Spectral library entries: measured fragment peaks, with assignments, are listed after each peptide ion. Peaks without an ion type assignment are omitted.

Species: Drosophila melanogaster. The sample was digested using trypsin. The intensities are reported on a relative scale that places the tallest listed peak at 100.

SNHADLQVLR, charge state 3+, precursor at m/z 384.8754
```
110.07/26 <Imm-H>
112.09/8 <Imm-R-NH3>
158.09/21 <y1-NH3>
175.12/100 <y1>
185.17/14 <internal VL-CO>
209.10/7 <internal HA>
213.16/8 <internal VL>
263.11/9 <b5++>
271.18/19 <y2-NH3>
288.20/59 <y2>
321.13/14 <b3-H2O>
322.12/12 <b3-NH3>
324.13/29 <internal HAD>
339.14/25 <b3>
387.27/56 <y3>
410.18/13 <b4>
498.31/42 <y4-NH3>
507.20/8 <b5-H2O>
508.18/18 <b5-NH3>
515.33/11 <y4>
525.21/37 <b5>
```
Probability correct: 99%

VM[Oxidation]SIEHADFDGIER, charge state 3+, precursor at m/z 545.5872
```
110.07/52 <Imm-H>
120.08/33 <Imm-F>
175.12/42 <y1>
183.11/14 <b2-CH4SO>
247.11/21 <b2>
304.16/11 <y2>
467.23/14 <internal SIEH>
474.27/91 <y4>
512.27/9 <b5-CH4SO>
530.25/50 <y9++>
585.77/15 <y10-H2O++>
589.30/28 <y5>
594.77/14 <y10++>
651.31/9 <y11++>
694.83/32 <y12++>
695.33/36 <y12++ 13C>
736.36/76 <y6>
768.35/21 <y13++>
768.85/22 <y13++ 13C>
851.39/50 <y7>
922.43/100 <y8>
1059.49/30 <y9>
1188.53/25 <y10>
```
Probability correct: 99%

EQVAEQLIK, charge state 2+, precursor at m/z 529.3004
```
129.10/15 <y1-H2O>
130.09/18 <y1-NH3>
147.11/31 <y1>
171.11/6 <internal VA>
201.09/11 <internal AE>
240.10/99 <b2-H2O>
241.08/10 <b2-NH3>
242.15/7 <internal QL>
258.11/48 <b2>
260.20/18 <y2>
329.15/39 <internal AEQ>
339.17/34 <b3-H2O>
353.18/8 <internal EQL-H2O>
371.19/10 <internal EQL>
373.28/17 <y3>
410.21/10 <b4-H2O>
428.22/10 <b4>
442.23/36 <internal AEQL>
455.77/5 <y8-H2O++>
456.28/5 <y8-H2O++ 13C>
483.33/6 <y4-H2O>
484.32/13 <y4-NH3>
501.34/19 <y4>
539.25/7 <b5-H2O>
612.37/7 <y5-H2O>
630.38/38 <y5>
684.40/5 <y6-NH3>
701.42/100 <y6>
800.49/65 <y7>
911.52/7 <y8-NH3>
```
Probability correct: 99%

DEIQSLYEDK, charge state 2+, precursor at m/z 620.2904
```
129.10/15 <y1-H2O>
130.09/6 <y1-NH3>
136.08/19 <Imm-Y>
147.11/10 <y1>
201.12/5 <internal SL>
216.10/4 <internal QS>
217.08/57 <a2>
242.15/12 <internal IQ>
245.08/100 <b2>
262.14/29 <y2>
265.12/3 <internal YE-CO>
293.11/7 <internal YE>
311.17/6 <internal IQS-H2O>
329.18/7 <internal IQS>
358.16/10 <b3>
364.19/3 <internal SLY>
373.17/17 <y3-H2O>
391.18/18 <y3>
408.14/10 <internal YED>
432.71/7 <y7-H2O++>
492.25/4 <internal QSLY>
554.25/36 <y4>
667.33/16 <y5>
754.36/68 <y6>
864.41/14 <y7-H2O>
865.40/44 <y7-NH3>
882.42/36 <y7>
995.50/22 <y8>
```
Probability correct: 99%

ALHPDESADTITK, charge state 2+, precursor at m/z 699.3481
```
110.07/83 <Imm-H>
129.10/24 <y1-H2O>
130.09/7 <y1-NH3>
147.11/18 <y1>
248.16/33 <y2>
251.16/11 <internal LH>
304.18/34 <b3-H2O>
322.19/70 <b3>
462.30/15 <y4>
538.77/15 <y10++>
598.29/10 <y11-H2O++>
598.80/12 <y11-H2O++ 13C>
607.30/27 <y11++>
735.40/11 <y7>
979.47/12 <y9>
1019.46/12 <b10-H2O>
1076.52/100 <y10>
```
Probability correct: 99%